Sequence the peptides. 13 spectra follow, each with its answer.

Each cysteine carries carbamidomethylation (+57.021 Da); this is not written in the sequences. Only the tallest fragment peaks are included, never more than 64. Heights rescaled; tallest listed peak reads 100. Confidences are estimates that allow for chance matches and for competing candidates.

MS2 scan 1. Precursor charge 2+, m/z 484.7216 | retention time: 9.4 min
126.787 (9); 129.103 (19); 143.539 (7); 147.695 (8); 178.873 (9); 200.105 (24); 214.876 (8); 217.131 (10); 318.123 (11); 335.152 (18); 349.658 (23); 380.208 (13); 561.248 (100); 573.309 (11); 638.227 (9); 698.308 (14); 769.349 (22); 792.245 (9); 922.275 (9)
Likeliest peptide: AQAHPECR
Conf.: firm
Elemental formula: C38H61N15O13S
Peak identities: 561.248: y(4), 200.105: b(2), 349.658: y(5)++, 769.349: y(6), 335.152: y(2), 698.308: y(5), 318.123: y(2)-NH3

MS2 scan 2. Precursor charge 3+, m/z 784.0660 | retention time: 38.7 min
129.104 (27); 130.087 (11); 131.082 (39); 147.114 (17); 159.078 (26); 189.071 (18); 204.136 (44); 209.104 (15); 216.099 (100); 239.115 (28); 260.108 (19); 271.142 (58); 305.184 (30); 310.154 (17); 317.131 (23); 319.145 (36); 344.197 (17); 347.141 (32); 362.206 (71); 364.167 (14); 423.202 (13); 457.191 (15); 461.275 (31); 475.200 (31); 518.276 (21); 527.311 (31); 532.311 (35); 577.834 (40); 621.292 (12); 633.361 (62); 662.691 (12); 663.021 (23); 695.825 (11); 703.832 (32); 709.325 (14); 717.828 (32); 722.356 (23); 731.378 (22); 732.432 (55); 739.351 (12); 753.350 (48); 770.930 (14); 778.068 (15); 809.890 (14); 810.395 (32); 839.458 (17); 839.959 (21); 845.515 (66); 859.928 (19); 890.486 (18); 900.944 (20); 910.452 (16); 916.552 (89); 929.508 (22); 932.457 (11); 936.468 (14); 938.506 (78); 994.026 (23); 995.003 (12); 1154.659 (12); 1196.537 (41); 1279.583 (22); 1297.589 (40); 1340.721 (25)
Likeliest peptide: SAGMQPTHSIADTHALVTAVGTGK
Conf.: firm
Elemental formula: C99H164N30O34S
Peak identities: 216.099: b(3), 916.552: y(10), 938.506: y(19)++, 362.206: y(4), 845.515: y(9), 633.361: y(7), 732.432: y(8), 753.350: b(15)++, 204.136: y(2), 1196.537: b(12), 1297.589: b(13), 577.834: y(12)++, 131.082: a(2), 319.145: a(4), 532.311: y(6), 717.828: b(14)++, 347.141: b(4), 475.200: b(5), 461.275: y(5), 527.311: y(11)++, 305.184: y(3), 239.115: int TH, 129.104: y(1)-H2O, 159.078: b(2), 1340.721: y(14), 317.131: int GMQ, 994.026: y(20)-NH3++, 1279.583: b(13)-H2O, 929.508: y(19)-H2O++, 731.378: y(22)+++, 839.959: y(17)++ isotope, 900.944: b(18)-H2O++, 260.108: int MQ, 189.071: int GM, 147.114: y(1), 310.154: int THA, 344.197: y(4)-H2O, 839.458: y(17)++, 457.191: b(5)-H2O, 778.068: parent-H2O+++, 209.104: int HA, 936.468: b(19)-H2O++, 809.890: b(16)++, 770.930: y(16)++, 423.202: int PTHS, 1154.659: y(12), 995.003: b(20)++, 130.087: y(1)-NH3

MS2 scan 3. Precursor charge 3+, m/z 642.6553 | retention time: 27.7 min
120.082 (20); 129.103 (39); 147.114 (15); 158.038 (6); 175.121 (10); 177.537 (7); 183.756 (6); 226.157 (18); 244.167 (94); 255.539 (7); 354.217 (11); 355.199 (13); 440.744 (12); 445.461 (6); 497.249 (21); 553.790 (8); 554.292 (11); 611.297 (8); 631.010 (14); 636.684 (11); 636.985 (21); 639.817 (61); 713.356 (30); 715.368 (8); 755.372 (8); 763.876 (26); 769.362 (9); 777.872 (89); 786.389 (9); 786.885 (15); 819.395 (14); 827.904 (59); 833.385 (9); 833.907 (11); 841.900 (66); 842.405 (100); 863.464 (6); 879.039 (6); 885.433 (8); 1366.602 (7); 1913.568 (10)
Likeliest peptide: RPQDNLRPEGDFEQPK
Conf.: firm
Elemental formula: C82H128N26O28
Peak identities: 842.405: b(14)++ isotope, 244.167: y(2), 777.872: b(13)++, 841.900: b(14)++, 639.817: b(11)++, 827.904: y(14)-H2O++, 129.103: y(1)-H2O, 713.356: b(12)++, 763.876: y(13)-H2O++, 636.985: parent-NH3+++, 497.249: b(4), 120.082: immonium F, 226.157: y(2)-H2O, 147.114: y(1), 355.199: y(3)-NH3, 440.744: b(7)++, 354.217: y(3)-H2O, 554.292: b(9)++ isotope, 833.385: b(14)-NH3++, 769.362: b(13)-NH3++, 885.433: y(15)++, 553.790: b(9)++, 715.368: y(12)++, 611.297: b(5), 863.464: b(7)-NH3

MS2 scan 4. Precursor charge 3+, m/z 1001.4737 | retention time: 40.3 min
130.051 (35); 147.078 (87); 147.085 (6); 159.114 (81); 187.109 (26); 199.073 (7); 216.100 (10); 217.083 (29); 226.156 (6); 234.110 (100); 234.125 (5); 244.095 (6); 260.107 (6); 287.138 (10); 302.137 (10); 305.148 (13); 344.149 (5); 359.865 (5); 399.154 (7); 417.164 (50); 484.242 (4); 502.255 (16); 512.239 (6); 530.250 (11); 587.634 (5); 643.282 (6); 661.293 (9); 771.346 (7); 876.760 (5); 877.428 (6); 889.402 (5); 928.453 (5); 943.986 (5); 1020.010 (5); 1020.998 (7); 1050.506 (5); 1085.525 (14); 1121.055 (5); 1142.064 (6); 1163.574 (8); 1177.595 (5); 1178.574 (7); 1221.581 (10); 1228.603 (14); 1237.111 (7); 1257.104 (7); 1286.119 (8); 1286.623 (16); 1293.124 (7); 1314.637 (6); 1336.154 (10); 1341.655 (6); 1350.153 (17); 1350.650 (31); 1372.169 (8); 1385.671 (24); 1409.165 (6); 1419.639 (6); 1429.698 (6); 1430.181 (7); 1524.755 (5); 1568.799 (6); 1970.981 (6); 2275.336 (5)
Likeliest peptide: SVDDIMQVDDKGDKPKPQVMEVDGAASQ
Conf.: good
Elemental formula: C124H204N34O48S2
Peak identities: 234.110: y(2), 147.078: y(1), 159.114: a(2), 417.164: b(4), 130.051: y(1)-NH3, 217.083: y(2)-NH3, 187.109: b(2), 502.255: a(5), 305.148: y(3), 530.250: b(5), 302.137: b(3), 216.100: y(2)-H2O, 287.138: y(3)-H2O, 661.293: b(6), 1178.574: b(21)++, 399.154: b(4)-H2O, 771.346: b(7)-H2O, 877.428: b(16)-H2O++, 226.156: int KP, 512.239: b(5)-H2O, 643.282: b(6)-H2O, 244.095: int DGA, 260.107: int MQ, 1341.655: y(13)-H2O, 344.149: int DDI

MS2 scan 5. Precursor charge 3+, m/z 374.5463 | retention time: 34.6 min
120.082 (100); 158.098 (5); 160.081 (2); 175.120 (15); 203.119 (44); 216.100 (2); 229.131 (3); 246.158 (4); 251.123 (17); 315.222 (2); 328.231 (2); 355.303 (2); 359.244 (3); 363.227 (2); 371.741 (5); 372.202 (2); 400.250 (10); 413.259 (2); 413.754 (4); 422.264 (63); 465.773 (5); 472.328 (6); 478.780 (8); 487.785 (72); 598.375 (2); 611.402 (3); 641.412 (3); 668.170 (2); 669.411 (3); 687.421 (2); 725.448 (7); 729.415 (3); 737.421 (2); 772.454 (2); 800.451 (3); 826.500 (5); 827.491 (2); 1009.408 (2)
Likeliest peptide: FMTNRLLAR
Conf.: firm
Elemental formula: C49H84N16O12S
Peak identities: 120.082: immonium F, 487.785: y(8)++, 422.264: y(7)++, 251.123: a(2), 175.120: y(1), 478.780: y(8)-H2O++, 725.448: y(6)-NH3, 472.328: y(4), 371.741: y(6)++, 826.500: y(7)-NH3, 413.754: y(7)-NH3++, 246.158: y(2), 611.402: y(5)-NH3, 229.131: y(2)-NH3, 359.244: y(3), 413.259: y(7)-H2O++, 363.227: y(6)-NH3++, 216.100: int TN, 372.202: int TNR

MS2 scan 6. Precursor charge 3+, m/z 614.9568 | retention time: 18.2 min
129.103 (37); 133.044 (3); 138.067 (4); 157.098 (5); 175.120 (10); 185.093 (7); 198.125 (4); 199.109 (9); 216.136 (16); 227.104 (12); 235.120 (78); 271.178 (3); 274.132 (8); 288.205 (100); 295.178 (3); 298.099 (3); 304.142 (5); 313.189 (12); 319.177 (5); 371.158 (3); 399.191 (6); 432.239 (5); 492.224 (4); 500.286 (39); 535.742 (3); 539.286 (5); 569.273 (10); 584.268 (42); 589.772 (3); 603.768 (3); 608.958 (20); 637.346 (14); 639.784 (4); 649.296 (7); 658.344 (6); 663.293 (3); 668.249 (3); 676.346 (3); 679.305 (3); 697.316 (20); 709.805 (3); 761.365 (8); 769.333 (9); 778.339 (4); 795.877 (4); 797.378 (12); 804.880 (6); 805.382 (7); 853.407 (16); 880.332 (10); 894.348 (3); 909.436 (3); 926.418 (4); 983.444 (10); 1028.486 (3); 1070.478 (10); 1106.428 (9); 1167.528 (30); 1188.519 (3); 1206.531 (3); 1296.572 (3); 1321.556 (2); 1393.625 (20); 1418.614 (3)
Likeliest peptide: HPSKPEPSGECHPDLR
Conf.: firm
Elemental formula: C77H119N25O26S
Peak identities: 288.205: y(2), 235.120: b(2), 584.268: y(10)++, 500.286: y(4), 1167.528: y(10), 608.958: parent-H2O+++, 697.316: y(12)++, 1393.625: y(12), 853.407: y(15)++, 216.136: int SK, 637.346: y(5), 227.104: int PE, 797.378: y(6), 313.189: int PSK, 983.444: y(8), 175.120: y(1), 1070.478: y(9), 569.273: y(15)+++, 769.333: b(14)-H2O++, 199.109: int PE-CO, 761.365: y(13)++, 185.093: int PS, 805.382: y(14)++ isotope, 399.191: y(6)++, 804.880: y(14)++, 304.142: b(3)-H2O, 319.177: y(5)++, 539.286: int PSKPE, 157.098: int PS-CO, 432.239: b(4)-H2O, 639.784: y(11)-H2O++, 778.339: b(14)++, 795.877: y(14)-H2O++, 492.224: y(8)++, 198.125: int SK-H2O, 926.418: y(7), 668.249: int PSGECH, 535.742: y(9)++, 133.044: immonium C(cam), 298.099: int CH, 371.158: int EPSG, 271.178: y(2)-NH3, 603.768: b(11)++, 663.293: b(12)-H2O++, 1028.486: b(10)-H2O, 1188.519: b(11)-H2O, 295.178: int PSK-H2O, 1296.572: y(11), 676.346: b(6), 1206.531: b(11)

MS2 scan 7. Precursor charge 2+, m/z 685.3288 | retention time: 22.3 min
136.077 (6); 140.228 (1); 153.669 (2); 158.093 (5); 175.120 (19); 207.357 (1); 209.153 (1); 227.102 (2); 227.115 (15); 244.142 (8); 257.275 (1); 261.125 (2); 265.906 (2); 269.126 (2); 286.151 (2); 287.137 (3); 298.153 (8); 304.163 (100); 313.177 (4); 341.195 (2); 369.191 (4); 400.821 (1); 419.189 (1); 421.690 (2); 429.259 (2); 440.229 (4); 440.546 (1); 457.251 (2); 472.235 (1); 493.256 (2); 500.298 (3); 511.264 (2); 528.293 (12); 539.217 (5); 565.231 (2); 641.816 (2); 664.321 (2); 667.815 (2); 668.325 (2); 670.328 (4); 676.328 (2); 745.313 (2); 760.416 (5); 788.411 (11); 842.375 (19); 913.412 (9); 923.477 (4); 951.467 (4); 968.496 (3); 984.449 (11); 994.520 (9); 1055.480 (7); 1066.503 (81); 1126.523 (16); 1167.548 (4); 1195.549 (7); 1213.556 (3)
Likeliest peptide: SRAAAAPYYDER
Conf.: firm
Elemental formula: C59H88N18O20
Peak identities: 304.163: y(2), 1066.503: b(10), 842.375: y(6), 175.120: y(1), 1126.523: y(10), 227.115: b(2)-NH3, 528.293: b(6), 984.449: y(8), 788.411: b(8), 913.412: y(7), 298.153: b(3)-NH3, 244.142: b(2), 1195.549: b(11), 1055.480: y(9), 136.077: immonium Y, 760.416: a(8), 539.217: int PYYD, 158.093: y(1)-NH3, 369.191: b(4)-NH3, 440.229: b(5)-NH3, 951.467: b(9), 313.177: b(7)++, 923.477: a(9), 1167.548: a(11), 287.137: y(2)-NH3, 500.298: a(6), 511.264: b(6)-NH3, 641.816: y(11)++, 565.231: y(4)-NH3, 676.328: parent-H2O++, 429.259: a(5), 457.251: b(5), 286.151: y(2)-H2O, 261.125: int PY, 421.690: y(6)++, 419.189: y(3)

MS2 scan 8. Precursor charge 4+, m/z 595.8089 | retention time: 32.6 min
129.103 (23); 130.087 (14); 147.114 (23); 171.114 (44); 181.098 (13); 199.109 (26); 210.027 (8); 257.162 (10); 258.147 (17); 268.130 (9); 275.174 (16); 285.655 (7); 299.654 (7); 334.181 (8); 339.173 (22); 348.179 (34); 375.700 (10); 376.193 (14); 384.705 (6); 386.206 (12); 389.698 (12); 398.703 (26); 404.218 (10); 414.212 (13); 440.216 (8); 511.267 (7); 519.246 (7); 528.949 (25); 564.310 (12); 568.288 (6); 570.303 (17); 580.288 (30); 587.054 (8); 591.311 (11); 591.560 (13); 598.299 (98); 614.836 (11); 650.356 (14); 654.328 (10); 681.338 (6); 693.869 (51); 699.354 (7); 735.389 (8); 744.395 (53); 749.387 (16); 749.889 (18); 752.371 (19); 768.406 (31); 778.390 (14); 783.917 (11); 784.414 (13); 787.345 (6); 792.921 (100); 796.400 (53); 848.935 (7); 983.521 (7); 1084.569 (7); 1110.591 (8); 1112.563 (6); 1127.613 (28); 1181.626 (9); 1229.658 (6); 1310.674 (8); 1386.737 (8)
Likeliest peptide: GAREPSPTPTSATPLRLEDEQK
Conf.: firm
Elemental formula: C100H166N30O37
Peak identities: 792.921: y(14)++, 598.299: b(6), 744.395: y(13)++, 796.400: b(8), 693.869: y(12)++, 171.114: int PT-CO, 348.179: b(7)++, 768.406: a(8), 580.288: b(6)-H2O, 1127.613: y(9), 398.703: b(8)++, 199.109: int PT, 528.949: y(14)+++, 147.114: y(1), 129.103: y(1)-H2O, 339.173: b(7)-H2O++, 570.303: a(6), 258.147: y(2)-NH3, 275.174: y(2), 650.356: y(11)++, 778.390: b(8)-H2O, 130.087: y(1)-NH3, 784.414: y(14)-NH3++, 181.098: int PT-H2O, 414.212: b(4), 591.560: parent-NH3++++, 564.310: y(9)++, 386.206: y(3)-H2O, 389.698: b(8)-H2O++, 591.311: parent-H2O++++, 783.917: y(14)-H2O++, 614.836: y(10)++, 257.162: y(2)-H2O, 404.218: y(3), 1386.737: y(12), 735.389: y(13)-H2O++, 1110.591: y(9)-NH3, 511.267: b(5), 519.246: y(4), 699.354: y(19)+++, 299.654: b(6)++

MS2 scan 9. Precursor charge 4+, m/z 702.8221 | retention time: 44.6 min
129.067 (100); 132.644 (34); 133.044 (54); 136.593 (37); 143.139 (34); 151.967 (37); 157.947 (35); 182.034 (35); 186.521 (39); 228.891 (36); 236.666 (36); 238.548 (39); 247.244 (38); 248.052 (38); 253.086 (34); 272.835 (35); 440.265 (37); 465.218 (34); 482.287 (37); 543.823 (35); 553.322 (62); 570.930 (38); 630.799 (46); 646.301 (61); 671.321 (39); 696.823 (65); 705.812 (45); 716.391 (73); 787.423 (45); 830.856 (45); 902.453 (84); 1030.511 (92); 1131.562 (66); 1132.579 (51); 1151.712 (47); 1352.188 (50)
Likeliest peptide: GAGGGALRCELCDVTCTGADAYAAHVR
Conf.: good
Elemental formula: C113H182N38O40S3
Peak identities: 129.067: b(2), 1030.511: y(10), 902.453: y(8), 716.391: y(6), 1131.562: y(11), 696.823: y(13)++, 553.322: y(5), 646.301: y(12)++, 133.044: immonium C(cam), 787.423: y(7), 830.856: b(16)-NH3++, 482.287: y(4), 465.218: b(10)++

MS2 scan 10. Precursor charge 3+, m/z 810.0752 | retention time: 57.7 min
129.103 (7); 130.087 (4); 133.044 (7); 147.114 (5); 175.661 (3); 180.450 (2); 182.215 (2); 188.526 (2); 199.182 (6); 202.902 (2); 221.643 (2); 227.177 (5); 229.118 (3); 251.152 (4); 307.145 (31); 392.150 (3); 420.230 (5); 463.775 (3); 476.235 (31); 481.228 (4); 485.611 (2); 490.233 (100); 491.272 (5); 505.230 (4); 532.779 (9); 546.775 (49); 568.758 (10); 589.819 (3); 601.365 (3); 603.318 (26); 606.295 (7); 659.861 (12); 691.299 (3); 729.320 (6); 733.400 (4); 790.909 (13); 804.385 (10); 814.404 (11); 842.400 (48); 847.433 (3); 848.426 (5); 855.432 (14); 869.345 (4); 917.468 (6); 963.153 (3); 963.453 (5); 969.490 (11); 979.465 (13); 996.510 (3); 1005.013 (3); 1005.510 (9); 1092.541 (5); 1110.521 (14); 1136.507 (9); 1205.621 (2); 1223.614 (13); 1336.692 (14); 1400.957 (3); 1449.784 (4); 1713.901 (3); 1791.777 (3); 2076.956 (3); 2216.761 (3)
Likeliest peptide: RCGPNSGLHIIIFDEIDAICK
Conf.: firm
Elemental formula: C105H170N30O32S2
Peak identities: 490.233: b(9)++, 546.775: b(10)++, 842.400: b(8), 307.145: y(2), 603.318: b(11)++, 1336.692: y(11), 855.432: b(15)++, 1110.521: y(9), 979.465: b(9), 1223.614: y(10), 790.909: b(14)++, 659.861: b(12)++, 814.404: a(8), 969.490: b(17)++, 129.103: y(1)-H2O, 133.044: immonium C(cam), 606.295: y(5), 199.182: int II-CO, 729.320: b(7), 491.272: y(4), 848.426: y(7), 420.230: y(3), 227.177: int II, 963.453: y(8), 1092.541: b(10), 147.114: y(1), 130.087: y(1)-NH3, 505.230: int IFDE, 251.152: int LH, 733.400: b(13)++, 1449.784: y(12), 481.228: b(9)-H2O++, 1005.013: b(18)++, 392.150: int FDE, 229.118: int ID, 1205.621: b(11)

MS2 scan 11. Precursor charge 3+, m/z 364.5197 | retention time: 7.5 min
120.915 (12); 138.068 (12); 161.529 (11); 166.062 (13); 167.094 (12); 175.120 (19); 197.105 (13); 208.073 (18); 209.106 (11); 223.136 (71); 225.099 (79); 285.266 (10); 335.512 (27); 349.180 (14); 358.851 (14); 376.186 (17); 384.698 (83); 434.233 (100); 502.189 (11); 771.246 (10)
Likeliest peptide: SHVAHDNRR
Conf.: firm
Elemental formula: C43H70N20O14
Peak identities: 434.233: y(7)++, 384.698: y(6)++, 225.099: b(2), 223.136: y(3)++, 335.512: y(8)+++, 175.120: y(1), 376.186: y(6)-NH3++, 349.180: y(5)++, 197.105: a(2), 209.106: int AH

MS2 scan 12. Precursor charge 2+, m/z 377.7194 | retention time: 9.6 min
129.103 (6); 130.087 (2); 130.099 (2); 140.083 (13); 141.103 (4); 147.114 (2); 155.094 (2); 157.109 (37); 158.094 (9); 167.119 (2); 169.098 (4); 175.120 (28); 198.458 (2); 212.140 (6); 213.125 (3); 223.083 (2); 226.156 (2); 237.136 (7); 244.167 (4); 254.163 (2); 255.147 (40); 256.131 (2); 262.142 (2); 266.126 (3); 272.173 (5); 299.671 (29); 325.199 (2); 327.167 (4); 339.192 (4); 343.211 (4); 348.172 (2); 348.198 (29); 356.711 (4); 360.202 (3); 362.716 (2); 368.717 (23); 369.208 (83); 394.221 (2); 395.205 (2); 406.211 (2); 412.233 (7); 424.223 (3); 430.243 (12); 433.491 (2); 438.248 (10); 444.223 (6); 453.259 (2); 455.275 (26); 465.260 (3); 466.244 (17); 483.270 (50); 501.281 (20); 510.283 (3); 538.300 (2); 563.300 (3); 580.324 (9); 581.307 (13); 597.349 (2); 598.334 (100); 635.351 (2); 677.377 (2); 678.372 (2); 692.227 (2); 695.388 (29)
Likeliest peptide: RPASAPR
Conf.: firm
Elemental formula: C31H55N13O9
Peak identities: 598.334: y(6), 369.208: parent-NH3++, 483.270: b(5), 255.147: y(2)-NH3, 157.109: y(1)-H2O, 299.671: y(6)++, 175.120: y(1), 455.275: a(5), 368.717: parent-H2O++, 501.281: y(5), 466.244: b(5)-NH3, 581.307: y(6)-NH3, 430.243: y(4), 580.324: b(6), 158.094: y(1)-NH3, 412.233: b(4), 237.136: b(2)-NH3, 272.173: y(2), 141.103: int PA-CO, 169.098: int PA, 327.167: int PASA, 343.211: y(3), 465.260: b(5)-H2O, 563.300: b(6)-NH3, 424.223: int PASAP, 254.163: b(2), 395.205: b(4)-NH3, 394.221: b(4)-H2O, 325.199: b(3), 256.131: int PAS

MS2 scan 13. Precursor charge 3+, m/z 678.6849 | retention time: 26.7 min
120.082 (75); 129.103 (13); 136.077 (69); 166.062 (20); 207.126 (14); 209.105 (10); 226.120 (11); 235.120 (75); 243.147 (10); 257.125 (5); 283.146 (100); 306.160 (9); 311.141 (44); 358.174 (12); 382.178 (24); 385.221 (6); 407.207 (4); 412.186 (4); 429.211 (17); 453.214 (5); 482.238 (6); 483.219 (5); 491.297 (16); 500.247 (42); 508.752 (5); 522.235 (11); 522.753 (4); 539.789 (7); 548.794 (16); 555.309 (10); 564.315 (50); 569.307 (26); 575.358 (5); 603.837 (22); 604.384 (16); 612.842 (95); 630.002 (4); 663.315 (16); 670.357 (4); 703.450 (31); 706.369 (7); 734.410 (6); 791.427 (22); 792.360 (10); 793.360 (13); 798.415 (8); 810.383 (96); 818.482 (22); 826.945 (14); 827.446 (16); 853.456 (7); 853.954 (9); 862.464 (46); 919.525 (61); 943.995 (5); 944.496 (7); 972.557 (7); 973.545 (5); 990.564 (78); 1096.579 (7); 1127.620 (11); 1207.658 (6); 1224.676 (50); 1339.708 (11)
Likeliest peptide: FYAANKDPHATDVITSRK
Conf.: firm
Elemental formula: C90H140N26O28
Peak identities: 283.146: a(2), 810.383: b(7), 612.842: y(11)++, 990.564: y(9), 120.082: immonium F, 235.120: int PH, 136.077: immonium Y, 919.525: y(8), 1224.676: y(11), 564.315: y(10)++, 862.464: y(16)++, 311.141: b(2), 703.450: y(6), 382.178: b(3), 818.482: y(7), 603.837: y(11)-H2O++, 791.427: y(14)++, 429.211: int ANKD, 491.297: y(4), 604.384: y(5), 827.446: y(15)++ isotope, 826.945: y(15)++, 207.126: int PH-CO, 129.103: y(1)-H2O, 793.360: b(7)-NH3, 358.174: int NKD, 522.235: int PHATD, 1127.620: y(10), 1339.708: y(12), 209.105: int HA, 555.309: y(10)-H2O++, 243.147: int NK, 853.954: y(16)-NH3++, 306.160: int PHA, 944.496: y(17)++ isotope, 853.456: y(16)-H2O++, 972.557: y(9)-H2O, 385.221: int AANK, 1207.658: y(11)-NH3, 734.410: y(13)++, 973.545: y(9)-NH3, 943.995: y(17)++, 453.214: b(4), 257.125: int AAN, 522.753: b(9)++, 670.357: y(12)++, 407.207: int PHAT

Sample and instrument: Sample: Trichoplusia ni. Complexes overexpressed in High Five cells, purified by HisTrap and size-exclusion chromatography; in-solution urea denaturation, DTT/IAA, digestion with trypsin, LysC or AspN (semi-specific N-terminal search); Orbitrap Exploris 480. Proteolysis was carried out with trypsin. Data were collected with HCD fragmentation on Orbitrap Exploris 480.